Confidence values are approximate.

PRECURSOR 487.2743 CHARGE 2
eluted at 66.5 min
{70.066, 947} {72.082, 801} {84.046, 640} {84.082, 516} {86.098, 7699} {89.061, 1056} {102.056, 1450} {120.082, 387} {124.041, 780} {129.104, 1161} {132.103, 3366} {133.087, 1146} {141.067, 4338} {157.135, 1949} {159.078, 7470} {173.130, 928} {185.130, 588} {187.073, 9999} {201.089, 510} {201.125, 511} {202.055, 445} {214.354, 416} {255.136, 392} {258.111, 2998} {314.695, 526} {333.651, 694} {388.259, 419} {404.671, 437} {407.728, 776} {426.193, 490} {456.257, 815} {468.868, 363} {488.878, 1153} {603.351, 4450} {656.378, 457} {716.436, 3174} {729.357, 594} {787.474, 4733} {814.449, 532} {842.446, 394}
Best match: GEAIDRSLL
Match confidence: almost certain
Modified residues: none; Calculated monoisotopic mass: 972.5240 Da; Precursor mass error: +10.3 ppm; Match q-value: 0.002; Organism: Homo sapiens; Neutral mass: 972.534 Da; Stretches of unproven order: G1-E2, D5-S7
Identified fragments: imm. E-H2O 84.046, imm. L/I 86.098, imm. E 102.056, y1 132.103, internal AI-CO 157.135, a2 159.078, internal SL-CO 173.130, internal AI 185.130, b2 187.073, internal EA 201.089, internal SL 201.125, b3 258.111, internal AIDR 456.257, y5 603.351, y6 716.436, b7 729.357, y7 787.474, a8 814.449, b8 842.446

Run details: The material is from Homo sapiens. Enzyme field: none; sample not digested. Peptides were fragmented with HCD and the spectra were recorded on Q Exactive HF.